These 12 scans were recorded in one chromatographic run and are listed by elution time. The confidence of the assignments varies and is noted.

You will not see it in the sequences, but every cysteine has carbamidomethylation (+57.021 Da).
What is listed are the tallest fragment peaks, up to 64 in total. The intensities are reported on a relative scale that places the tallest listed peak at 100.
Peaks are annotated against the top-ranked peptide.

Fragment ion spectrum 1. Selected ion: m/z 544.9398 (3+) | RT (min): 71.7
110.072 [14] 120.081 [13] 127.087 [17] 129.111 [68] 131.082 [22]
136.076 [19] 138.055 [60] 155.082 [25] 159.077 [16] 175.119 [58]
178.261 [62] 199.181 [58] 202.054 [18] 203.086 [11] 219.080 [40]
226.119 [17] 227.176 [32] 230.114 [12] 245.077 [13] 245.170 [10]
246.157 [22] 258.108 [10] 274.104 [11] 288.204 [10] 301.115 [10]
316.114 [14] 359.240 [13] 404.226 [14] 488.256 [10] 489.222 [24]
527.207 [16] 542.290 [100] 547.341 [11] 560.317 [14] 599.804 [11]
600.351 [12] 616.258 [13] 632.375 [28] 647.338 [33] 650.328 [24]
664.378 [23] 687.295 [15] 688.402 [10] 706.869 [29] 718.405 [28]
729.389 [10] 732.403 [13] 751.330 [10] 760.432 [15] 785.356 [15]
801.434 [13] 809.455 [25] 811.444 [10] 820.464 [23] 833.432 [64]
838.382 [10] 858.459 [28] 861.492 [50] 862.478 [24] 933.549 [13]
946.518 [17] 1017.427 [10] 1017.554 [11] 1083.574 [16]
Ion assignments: 542.290 is y9++ | 175.119 is y1 | 219.080 is b2 | 706.869 is y12++ | 858.459 is y7 | 155.082 is b2-CH4SO | 650.328 is y11++ | 664.378 is y5 | 1083.574 is y9 | 404.226 is y3 | 110.072 is H immonium | 801.434 is y6 | 120.081 is F immonium | 599.804 is y10++
Interpretation: AM[Oxidation]ITDPQGHFITQR at M+2
Confidence: 0.99
Modified residues: oxidation on M2
Intensity explained: 28%
Bonds covered: 9 of 13
Residues whose order the peaks leave open: A1-M2, P6-Q7, F10-I11, T12-Q13

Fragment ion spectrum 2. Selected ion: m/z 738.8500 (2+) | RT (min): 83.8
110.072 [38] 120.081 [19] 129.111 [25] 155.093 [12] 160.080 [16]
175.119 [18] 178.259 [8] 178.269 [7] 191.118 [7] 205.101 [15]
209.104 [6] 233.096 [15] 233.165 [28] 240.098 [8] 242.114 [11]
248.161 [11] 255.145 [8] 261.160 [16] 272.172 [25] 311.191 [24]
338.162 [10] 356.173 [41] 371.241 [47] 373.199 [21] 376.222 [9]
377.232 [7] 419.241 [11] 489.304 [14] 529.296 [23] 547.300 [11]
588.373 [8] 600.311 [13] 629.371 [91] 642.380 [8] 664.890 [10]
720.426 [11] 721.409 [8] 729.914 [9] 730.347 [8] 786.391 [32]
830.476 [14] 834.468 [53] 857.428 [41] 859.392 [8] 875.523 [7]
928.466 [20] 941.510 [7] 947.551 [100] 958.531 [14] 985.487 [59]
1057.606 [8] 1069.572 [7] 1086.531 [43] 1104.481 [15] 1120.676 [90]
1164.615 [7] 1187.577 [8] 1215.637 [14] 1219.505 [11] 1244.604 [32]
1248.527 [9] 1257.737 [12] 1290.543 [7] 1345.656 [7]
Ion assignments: 985.487 is y9 | 371.241 is y3 | 1086.531 is y10 | 857.428 is y7 | 786.391 is y6 | 1244.604 is y12 | 928.466 is y8 | 175.119 is y1 | 233.096 is b2 | 205.101 is a2 | 600.311 is y5 | 1187.577 is y11 | 1345.656 is y13
Interpretation: MTGTTGAAWNDPVR
Confidence: 0.98
Modified residues: none
Intensity explained: 27%
Bonds covered: 11 of 13
Residues whose order the peaks leave open: N10-D11, P12-V13

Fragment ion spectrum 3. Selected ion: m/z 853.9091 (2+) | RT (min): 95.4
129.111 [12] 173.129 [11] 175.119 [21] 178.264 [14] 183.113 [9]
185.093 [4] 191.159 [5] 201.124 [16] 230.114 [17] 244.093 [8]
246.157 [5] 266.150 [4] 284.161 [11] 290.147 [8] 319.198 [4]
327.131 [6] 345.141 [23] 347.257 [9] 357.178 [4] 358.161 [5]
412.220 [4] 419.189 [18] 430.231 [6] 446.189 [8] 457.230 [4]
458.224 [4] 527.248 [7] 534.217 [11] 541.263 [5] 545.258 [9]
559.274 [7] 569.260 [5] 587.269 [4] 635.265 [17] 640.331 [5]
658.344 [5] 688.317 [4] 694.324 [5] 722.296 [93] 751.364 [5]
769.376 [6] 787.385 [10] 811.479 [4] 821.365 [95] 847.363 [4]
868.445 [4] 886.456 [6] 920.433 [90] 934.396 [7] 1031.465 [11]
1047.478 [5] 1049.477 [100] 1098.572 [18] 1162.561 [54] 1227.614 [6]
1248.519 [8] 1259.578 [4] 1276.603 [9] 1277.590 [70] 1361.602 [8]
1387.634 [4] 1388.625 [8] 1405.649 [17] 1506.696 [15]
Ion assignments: 1049.477 is y9 | 821.365 is y7 | 722.296 is y6 | 920.433 is y8 | 1277.590 is y11 | 1162.561 is y10 | 345.141 is internal-TQN[Deamidated] | 175.119 is y1 | 419.189 is y3 | 1405.649 is y12 | 230.114 is internal-TQ | 635.265 is y5 | 201.124 is b2 | 1506.696 is y13 | 173.129 is a2 | 284.161 is b3-H2O | 1031.465 is y9-H2O | 534.217 is y4 | 787.385 is b7 | 545.258 is b5 | 183.113 is b2-H2O | 290.147 is y2 | 1388.625 is y12-NH3 | 446.189 is internal-TTQN[Deamidated] | 244.093 is internal-QN[Deamidated] | 527.248 is b5-H2O | 769.376 is b7-H2O | 430.231 is b4 | 886.456 is b8 | 327.131 is internal-TQN[Deamidated]-H2O | 640.331 is b6-H2O | 358.161 is internal-N[Deamidated]LE | 658.344 is b6 | 694.324 is y12-H2O++ | 457.230 is internal-N[Deamidated]LEV | 1259.578 is y11-H2O | 357.178 is internal-QN[Deamidated]L | 458.224 is internal-TQN[Deamidated]L | 1387.634 is y12-H2O | 868.445 is b8-H2O | 412.220 is b4-H2O
Interpretation: VTTQN[Deamidated]LEVVSTDEDR
Confidence: 0.99
Modified residues: deamidation on N5
Intensity explained: 84%
Bonds covered: 13 of 14
Residues whose order the peaks leave open: V1-T2

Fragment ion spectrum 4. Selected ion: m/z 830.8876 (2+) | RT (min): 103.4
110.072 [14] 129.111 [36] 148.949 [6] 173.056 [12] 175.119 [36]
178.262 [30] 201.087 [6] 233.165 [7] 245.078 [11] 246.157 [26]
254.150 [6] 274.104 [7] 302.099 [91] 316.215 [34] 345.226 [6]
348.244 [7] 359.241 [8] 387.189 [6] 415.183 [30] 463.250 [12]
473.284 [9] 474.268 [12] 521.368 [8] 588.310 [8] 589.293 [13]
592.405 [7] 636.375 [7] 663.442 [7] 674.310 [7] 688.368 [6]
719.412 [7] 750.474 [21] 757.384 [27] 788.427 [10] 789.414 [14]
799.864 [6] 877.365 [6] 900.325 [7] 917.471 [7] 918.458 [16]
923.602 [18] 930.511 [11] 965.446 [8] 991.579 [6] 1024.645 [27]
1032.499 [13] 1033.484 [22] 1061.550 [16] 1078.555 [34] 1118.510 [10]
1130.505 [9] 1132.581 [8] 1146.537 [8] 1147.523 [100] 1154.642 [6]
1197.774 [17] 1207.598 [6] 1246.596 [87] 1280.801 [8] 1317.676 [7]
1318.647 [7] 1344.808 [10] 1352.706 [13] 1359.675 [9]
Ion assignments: 1147.523 is y10 | 302.099 is b3 | 1246.596 is y11 | 175.119 is y1 | 415.183 is b4 | 246.157 is y2 | 1033.484 is y9 | 918.458 is y8 | 789.414 is y7 | 589.293 is y5 | 474.268 is y4 | 173.056 is b2 | 245.078 is internal-DE | 1359.675 is y12 | 1130.505 is y10-NH3 | 274.104 is a3 | 688.368 is y6 | 387.189 is a4 | 345.226 is y3
Interpretation: DGEIVNDETVDQ[Deamidated]VAR
Confidence: 0.95
Modified residues: deamidation on Q12
Intensity explained: 49%
Bonds covered: 13 of 14
Residues whose order the peaks leave open: D1-G2

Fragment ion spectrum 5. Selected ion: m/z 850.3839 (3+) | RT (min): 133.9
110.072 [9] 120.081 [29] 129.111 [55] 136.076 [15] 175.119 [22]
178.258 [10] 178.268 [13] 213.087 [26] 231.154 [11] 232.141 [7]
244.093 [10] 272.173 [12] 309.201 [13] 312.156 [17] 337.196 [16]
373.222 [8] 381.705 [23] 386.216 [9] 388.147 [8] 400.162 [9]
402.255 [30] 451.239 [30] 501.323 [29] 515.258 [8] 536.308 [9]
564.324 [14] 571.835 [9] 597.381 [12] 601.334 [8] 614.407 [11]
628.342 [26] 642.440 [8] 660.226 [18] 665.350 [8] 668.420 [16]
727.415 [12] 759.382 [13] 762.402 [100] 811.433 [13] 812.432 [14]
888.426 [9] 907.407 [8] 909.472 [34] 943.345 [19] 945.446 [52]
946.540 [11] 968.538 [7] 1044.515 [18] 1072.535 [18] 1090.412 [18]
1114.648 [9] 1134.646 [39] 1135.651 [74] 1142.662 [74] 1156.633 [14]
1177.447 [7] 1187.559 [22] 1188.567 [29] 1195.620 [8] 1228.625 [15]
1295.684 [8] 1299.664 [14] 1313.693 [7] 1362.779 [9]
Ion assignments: 945.446 is y8 | 120.081 is F immonium | 1188.567 is y11 | 628.342 is y5 | 175.119 is y1 | 1044.515 is y9 | 136.076 is Y immonium | 759.382 is y6 | 272.173 is y2 | 244.093 is b2 | 110.072 is H immonium | 888.426 is y7 | 386.216 is y3 | 515.258 is y4 | 907.407 is b8-H2O
Interpretation: ENPYHGLNFCQGSVGEMLENPR at M+1
Confidence: 0.99
Modified residues: only the fixed ones
Intensity explained: 22%
Bonds covered: 11 of 21
Residues whose order the peaks leave open: E1-N2, P3-Q11, G12-S13

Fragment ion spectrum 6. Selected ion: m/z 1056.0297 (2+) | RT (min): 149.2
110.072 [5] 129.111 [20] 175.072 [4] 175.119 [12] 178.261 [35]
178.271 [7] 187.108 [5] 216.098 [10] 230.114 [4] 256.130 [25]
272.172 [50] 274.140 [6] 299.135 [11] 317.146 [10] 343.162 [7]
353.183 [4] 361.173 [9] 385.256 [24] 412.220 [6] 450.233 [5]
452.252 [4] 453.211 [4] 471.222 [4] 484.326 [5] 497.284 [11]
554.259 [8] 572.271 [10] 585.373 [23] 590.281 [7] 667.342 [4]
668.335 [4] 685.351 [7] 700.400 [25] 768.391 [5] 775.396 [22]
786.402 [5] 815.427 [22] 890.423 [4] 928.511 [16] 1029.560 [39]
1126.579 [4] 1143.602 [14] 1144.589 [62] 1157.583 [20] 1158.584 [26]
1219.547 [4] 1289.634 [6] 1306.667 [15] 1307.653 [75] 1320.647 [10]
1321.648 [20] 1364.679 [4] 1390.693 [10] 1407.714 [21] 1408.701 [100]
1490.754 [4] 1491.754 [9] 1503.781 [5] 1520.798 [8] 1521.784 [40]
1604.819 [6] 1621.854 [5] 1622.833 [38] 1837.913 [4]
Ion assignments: 1408.701 is y12 | 1307.653 is y11 | 1144.589 is y10 | 272.172 is y2 | 1521.784 is y13 | 1029.560 is y9 | 1622.833 is y14 | 700.400 is y6 | 256.130 is b3-H2O | 385.256 is y3 | 585.373 is y5 | 815.427 is y7 | 928.511 is y8 | 175.119 is y1 | 299.135 is internal-SQT-H2O | 216.098 is internal-SQ | 572.271 is b6-H2O | 317.146 is internal-SQT | 1390.693 is y12-H2O | 361.173 is b4 | 343.162 is b4-H2O | 685.351 is b7-H2O | 590.281 is b6 | 274.140 is b3 | 1604.819 is y14-H2O | 1289.634 is y11-H2O | 1503.781 is y13-H2O | 187.108 is internal-SV | 484.326 is y4 | 786.402 is b8-H2O | 471.222 is b5-H2O | 1126.579 is y10-H2O | 1837.913 is y16 | 175.072 is b2 | 230.114 is internal-QT
Interpretation: SSVSQTLTYN[Deamidated]TLDDTVLPR
Confidence: 0.98
Modified residues: deamidation on N10
Intensity explained: 69%
Bonds covered: 17 of 18
Residues whose order the peaks leave open: none

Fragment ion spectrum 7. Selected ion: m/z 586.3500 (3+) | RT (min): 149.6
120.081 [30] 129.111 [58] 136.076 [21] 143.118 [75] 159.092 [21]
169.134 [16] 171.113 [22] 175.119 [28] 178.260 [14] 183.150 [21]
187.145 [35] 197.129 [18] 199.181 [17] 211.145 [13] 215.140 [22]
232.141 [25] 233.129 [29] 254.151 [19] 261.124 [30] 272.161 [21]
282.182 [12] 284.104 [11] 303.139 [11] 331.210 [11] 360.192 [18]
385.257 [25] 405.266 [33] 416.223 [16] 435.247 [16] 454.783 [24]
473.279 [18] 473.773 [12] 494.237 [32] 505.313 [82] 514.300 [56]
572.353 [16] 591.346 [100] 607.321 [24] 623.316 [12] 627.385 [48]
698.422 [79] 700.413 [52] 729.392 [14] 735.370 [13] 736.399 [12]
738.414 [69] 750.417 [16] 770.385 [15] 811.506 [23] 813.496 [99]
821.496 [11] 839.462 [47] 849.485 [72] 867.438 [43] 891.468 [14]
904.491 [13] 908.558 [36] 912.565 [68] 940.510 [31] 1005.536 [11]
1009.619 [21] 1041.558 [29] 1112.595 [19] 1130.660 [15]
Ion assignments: 698.422 is y6 | 849.485 is b8 | 514.300 is y4 | 627.385 is y5 | 908.558 is y8 | 175.119 is y1 | 385.257 is y3 | 454.783 is y8++ | 811.506 is y7 | 254.151 is internal-GVP | 199.181 is a2 | 750.417 is b7 | 1130.660 is b11 | 473.773 is b9++ | 282.182 is internal-PLA | 821.496 is a8
Interpretation: ILSIHEGVPLALELPR
Confidence: 0.99
Modified residues: none
Intensity explained: 25%
Bonds covered: 8 of 15
Residues whose order the peaks leave open: I1-G7, L14-P15

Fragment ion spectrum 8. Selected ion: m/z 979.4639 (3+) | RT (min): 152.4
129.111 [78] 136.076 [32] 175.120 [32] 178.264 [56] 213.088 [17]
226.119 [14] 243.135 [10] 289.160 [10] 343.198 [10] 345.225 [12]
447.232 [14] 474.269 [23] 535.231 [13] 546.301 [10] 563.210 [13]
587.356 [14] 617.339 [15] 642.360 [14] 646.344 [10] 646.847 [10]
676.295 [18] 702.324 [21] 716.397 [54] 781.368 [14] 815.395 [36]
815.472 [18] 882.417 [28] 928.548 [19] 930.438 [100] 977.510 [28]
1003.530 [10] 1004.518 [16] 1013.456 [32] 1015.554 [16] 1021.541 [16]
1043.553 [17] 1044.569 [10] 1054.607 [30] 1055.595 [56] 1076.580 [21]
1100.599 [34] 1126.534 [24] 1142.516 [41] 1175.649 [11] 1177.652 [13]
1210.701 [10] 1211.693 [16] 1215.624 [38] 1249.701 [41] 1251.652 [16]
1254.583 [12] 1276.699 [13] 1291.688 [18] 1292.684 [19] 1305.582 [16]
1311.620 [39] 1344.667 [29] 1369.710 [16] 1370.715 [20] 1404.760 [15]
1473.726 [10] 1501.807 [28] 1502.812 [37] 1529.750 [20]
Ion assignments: 930.438 is b8 | 716.397 is y6 | 1142.516 is b10 | 1215.624 is y11 | 1100.599 is y10 | 136.076 is Y immonium | 175.120 is y1 | 1344.667 is y12 | 474.269 is y4 | 702.324 is b6 | 1529.750 is y15 | 928.548 is y8 | 815.472 is y7 | 1305.582 is b11 | 587.356 is y5 | 345.225 is y3
Interpretation: RGEEMVIDPDYTGGAEDGDLVEIEVAR at M+1
Confidence: 0.99
Modified residues: none
Intensity explained: 34%
Bonds covered: 15 of 26
Residues whose order the peaks leave open: R1-V6, I7-D8, P9-D10, G13-A15, G18-D19, V25-A26

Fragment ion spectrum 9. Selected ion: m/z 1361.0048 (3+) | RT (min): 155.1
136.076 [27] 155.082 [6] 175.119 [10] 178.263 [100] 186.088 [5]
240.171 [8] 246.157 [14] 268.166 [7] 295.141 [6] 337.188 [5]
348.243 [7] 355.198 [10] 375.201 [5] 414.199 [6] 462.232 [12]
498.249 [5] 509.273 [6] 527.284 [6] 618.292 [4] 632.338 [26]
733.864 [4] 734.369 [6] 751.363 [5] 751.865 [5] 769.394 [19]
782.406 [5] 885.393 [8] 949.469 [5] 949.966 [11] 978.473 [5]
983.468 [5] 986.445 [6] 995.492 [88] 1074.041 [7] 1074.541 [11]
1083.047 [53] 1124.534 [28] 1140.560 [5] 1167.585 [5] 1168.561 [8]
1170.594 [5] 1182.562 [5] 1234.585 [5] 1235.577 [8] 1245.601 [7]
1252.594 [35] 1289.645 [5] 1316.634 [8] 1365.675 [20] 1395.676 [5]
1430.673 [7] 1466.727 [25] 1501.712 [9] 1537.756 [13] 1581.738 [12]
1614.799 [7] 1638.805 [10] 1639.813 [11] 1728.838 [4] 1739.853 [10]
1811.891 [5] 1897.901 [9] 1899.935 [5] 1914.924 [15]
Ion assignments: 995.492 is y9 | 1083.047 is y21++ | 1252.594 is y11 | 1124.534 is y10 | 136.076 is Y immonium | 632.338 is y6 | 1466.727 is y13 | 1365.675 is y12 | 769.394 is y7 | 246.157 is y2 | 1537.756 is y14 | 462.232 is y4 | 949.966 is y18++ isotope | 1074.541 is y21-NH3++ | 1639.813 is y15 isotope | 355.198 is internal-PGIS | 1638.805 is y15 | 175.119 is y1 | 1739.853 is y16 | 1235.577 is y11-NH3 | 1074.041 is y21-H2O++ | 268.166 is internal-PGI | 155.082 is internal-PG | 527.284 is internal-PGISAT | 734.369 is y13++ isotope | 949.469 is y18++ | 375.201 is y3 | 1234.585 is y11-H2O | 186.088 is internal-AN | 1182.562 is y23-NH3++ | 498.249 is y9++ | 978.473 is y9-NH3 | 1140.560 is y22++ | 733.864 is y13++ | 618.292 is y11-NH3++
Interpretation: GIYPEGM[Oxidation]HTTIANALNTDPGISATTATLQEPEHGLSEAR at M+1
Confidence: 0.75
Also possible: GIYPEGM[Oxidation]HTTIANALN[Deamidated]TDPGISATTATLQEPEHGLSEAR (prob. 0.05); something else (prob. 0.20)
The 1 Da shift has two readings: isotope or deamidation.

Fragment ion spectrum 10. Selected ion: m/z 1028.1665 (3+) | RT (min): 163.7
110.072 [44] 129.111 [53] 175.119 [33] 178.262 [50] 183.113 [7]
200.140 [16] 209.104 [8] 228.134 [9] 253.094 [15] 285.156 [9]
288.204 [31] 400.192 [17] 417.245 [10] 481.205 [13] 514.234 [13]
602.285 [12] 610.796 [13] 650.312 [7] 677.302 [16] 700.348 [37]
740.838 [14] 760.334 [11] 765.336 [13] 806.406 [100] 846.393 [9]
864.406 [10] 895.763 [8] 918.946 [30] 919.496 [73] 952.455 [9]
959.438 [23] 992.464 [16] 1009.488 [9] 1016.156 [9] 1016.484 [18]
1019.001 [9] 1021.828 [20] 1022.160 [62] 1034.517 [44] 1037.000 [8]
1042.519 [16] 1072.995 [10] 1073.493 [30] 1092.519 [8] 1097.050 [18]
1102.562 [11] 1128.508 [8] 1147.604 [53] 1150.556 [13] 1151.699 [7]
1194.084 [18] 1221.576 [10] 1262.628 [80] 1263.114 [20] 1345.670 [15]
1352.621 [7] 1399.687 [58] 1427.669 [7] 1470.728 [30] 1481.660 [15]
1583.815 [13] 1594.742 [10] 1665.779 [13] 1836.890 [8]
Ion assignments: 806.406 is y6 | 1262.628 is y10 | 919.496 is y7 | 1022.160 is prec-NH3+++ | 1399.687 is y11 | 1147.604 is y9 | 1034.517 is y8 | 110.072 is H immonium | 700.348 is y11++ | 175.119 is y1 | 288.204 is y2 | 1073.493 is b20-NH3++ | 1470.728 is y12 | 959.438 is b18-NH3++ | 1021.828 is prec-H2O+++ | 1194.084 is y21++ | 200.140 is a2 | 992.464 is b9-NH3 | 1481.660 is b14-NH3 | 253.094 is internal-HD | 740.838 is b14-H2O++ | 1665.779 is b16-NH3 | 765.336 is b7-NH3 | 610.796 is b12-H2O++ | 1150.556 is y20++ | 1583.815 is y13 | 481.205 is internal-HDLD | 417.245 is y3 | 864.406 is b8-NH3 | 1594.742 is b15-NH3 | 1072.995 is b20-H2O++ | 1221.576 is b12-NH3 | 1009.488 is b9 | 228.134 is b2 | 285.156 is b3 | 1037.000 is y18++ | 209.104 is internal-AH | 1092.519 is y19-NH3++ | 1427.669 is y25++ | 1352.621 is b13-NH3
Interpretation: QVGLCHSVQGTAMELAHDLDIPYEEIR at M+1
Confidence: 0.99
Modified residues: only the fixed ones
Intensity explained: 73%
Bonds covered: 16 of 26
Residues whose order the peaks leave open: Q1-V2, L4-H6, V8-Q9, G10-E14, P22-E24

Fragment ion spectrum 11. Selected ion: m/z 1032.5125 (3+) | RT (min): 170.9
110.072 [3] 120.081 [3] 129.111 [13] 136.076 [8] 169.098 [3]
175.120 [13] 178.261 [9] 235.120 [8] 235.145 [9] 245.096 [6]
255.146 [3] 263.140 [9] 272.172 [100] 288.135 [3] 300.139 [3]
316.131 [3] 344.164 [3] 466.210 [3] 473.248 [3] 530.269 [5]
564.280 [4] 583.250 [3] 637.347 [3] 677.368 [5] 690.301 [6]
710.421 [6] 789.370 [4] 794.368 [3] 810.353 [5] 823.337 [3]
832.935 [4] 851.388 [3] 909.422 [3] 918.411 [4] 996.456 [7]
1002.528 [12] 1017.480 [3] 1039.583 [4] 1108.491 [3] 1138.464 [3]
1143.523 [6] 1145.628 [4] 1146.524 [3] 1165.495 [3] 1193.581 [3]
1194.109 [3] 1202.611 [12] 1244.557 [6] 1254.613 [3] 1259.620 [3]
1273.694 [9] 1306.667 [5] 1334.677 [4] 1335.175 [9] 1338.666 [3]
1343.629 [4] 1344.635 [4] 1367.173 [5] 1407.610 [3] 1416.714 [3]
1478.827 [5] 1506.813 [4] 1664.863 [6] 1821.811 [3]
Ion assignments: 175.120 is y1 | 235.145 is a2 | 263.140 is b2 | 136.076 is Y immonium | 996.456 is y8 | 1143.523 is y9 | 810.353 is y6 | 1367.173 is y23++ | 564.280 is b9++ | 1344.635 is y11 isotope | 1343.629 is y11 | 120.081 is F immonium | 794.368 is y13++ | 344.164 is internal-PM[Oxidation]V | 909.422 is y7
Interpretation: VYVGPEYYRPLGIPM[Oxidation]VTFSVGNYWDR at M+1
Confidence: 0.55
Also possible: VYVGPQ[Deamidated]YYRPLGIPM[Oxidation]VTFSVGNYWDR at M+1 (prob. 0.35)

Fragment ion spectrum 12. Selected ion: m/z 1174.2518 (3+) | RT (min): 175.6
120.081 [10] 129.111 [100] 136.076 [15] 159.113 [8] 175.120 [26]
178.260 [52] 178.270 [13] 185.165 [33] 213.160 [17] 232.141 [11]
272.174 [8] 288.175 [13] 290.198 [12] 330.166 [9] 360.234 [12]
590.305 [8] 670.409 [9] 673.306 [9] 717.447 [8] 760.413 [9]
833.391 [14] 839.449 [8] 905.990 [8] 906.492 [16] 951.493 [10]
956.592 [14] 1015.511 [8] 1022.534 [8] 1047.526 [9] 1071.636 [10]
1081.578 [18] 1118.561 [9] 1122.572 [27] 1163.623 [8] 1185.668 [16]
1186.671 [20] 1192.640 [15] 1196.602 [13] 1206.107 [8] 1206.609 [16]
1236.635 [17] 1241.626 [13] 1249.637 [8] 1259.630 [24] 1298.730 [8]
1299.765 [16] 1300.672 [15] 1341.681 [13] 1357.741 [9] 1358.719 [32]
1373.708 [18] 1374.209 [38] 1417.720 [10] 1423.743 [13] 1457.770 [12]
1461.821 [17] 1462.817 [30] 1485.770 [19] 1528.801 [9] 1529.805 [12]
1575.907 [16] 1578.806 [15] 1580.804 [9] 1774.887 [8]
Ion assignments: 185.165 is a2 | 1122.572 is y11 | 175.120 is y1 | 1259.630 is y12 | 213.160 is b2 | 1236.635 is y24++ | 1241.626 is y12-H2O | 1341.681 is y13-NH3 | 1457.770 is y14 | 1529.805 is y15 isotope | 120.081 is F immonium | 1528.801 is y15 | 330.166 is internal-SEL | 760.413 is y7 | 1015.511 is y20++ | 590.305 is y5
Interpretation: VIETDEDFVSELLESEGVAVVHGSAFGLGPNFR at M+1
Confidence: 0.90
Modified residues: none
Intensity explained: 24%
Bonds covered: 10 of 32
Residues whose order the peaks leave open: V1-I2, E3-V9, S10-L13, E14-V18, G23-F26, G27-L28, G29-F32

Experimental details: Sample origin: Rhizobium etli CFN 42. The proteins underwent trypsin digestion. The peptide ions were fragmented by HCD; the mass spectrometer was LTQ.